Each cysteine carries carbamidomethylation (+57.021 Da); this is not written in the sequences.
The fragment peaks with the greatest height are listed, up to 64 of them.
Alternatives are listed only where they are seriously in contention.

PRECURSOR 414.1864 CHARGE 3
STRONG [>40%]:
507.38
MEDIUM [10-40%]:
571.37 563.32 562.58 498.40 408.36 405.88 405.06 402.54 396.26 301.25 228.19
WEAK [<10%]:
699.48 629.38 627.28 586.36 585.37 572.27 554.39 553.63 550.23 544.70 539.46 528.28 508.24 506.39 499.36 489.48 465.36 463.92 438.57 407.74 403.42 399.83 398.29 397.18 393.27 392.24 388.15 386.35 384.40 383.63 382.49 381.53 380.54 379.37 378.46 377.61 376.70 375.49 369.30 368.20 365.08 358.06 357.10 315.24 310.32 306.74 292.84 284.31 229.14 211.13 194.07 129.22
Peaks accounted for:
  507.38 y8^2
  562.58 y9-H2O^2 or y9-NH3^2
  408.36 p-H2O^3
  498.40 y8-H2O^2
  571.37 y9^2
  228.19 b2
  211.13 b2-NH3
  463.92 y7^2
  365.08 y3
Suggested sequence: VQSCHTYMSK [0.99]
Modifications: only the fixed ones
Formula: C51H81N15O17S2
Calculated monoisotopic mass: 1239.5376 Da
Error: -0.2 ppm
Bonds covered: 4 of 9
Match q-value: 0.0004
Taxon: Magallana gigas
Neutral mass: 1239.537 Da

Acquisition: Organism: Magallana gigas. Peptides were produced with trypsin as the protease. Fragmentation method: CID. Fragment tolerance: 0.5 m/z.